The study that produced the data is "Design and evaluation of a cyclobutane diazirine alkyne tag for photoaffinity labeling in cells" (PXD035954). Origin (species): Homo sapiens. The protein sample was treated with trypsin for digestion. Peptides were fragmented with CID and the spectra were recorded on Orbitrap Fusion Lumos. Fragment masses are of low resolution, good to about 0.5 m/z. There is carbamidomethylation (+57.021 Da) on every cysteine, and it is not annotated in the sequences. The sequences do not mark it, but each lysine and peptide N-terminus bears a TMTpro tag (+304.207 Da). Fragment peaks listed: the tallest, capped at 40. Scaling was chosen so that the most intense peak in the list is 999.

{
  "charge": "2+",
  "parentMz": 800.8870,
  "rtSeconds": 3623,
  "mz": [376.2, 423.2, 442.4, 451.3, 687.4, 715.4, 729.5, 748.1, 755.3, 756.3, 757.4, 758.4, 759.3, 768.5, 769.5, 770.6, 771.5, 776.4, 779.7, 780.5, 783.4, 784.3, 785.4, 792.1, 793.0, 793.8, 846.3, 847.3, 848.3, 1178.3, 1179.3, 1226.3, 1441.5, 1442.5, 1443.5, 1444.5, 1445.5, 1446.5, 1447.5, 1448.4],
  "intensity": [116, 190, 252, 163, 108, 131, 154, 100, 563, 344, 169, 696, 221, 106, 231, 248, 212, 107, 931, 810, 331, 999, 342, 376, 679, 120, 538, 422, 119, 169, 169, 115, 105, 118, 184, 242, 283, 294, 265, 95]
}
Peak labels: y3 423.2; y7 846.3; b1 376.2; b4 755.3; b8 1178.3; precursor-H2O++ 792.1; b4 iso1 756.3
Best match: ATYDGNHDTFR
Match confidence: 0.90
Formula: C63[13C]7H102N18[15N]2O23; Matched intensity: 19%; Cleavages seen: 3 of 10; Precursor neutral mass: 1599.759 Da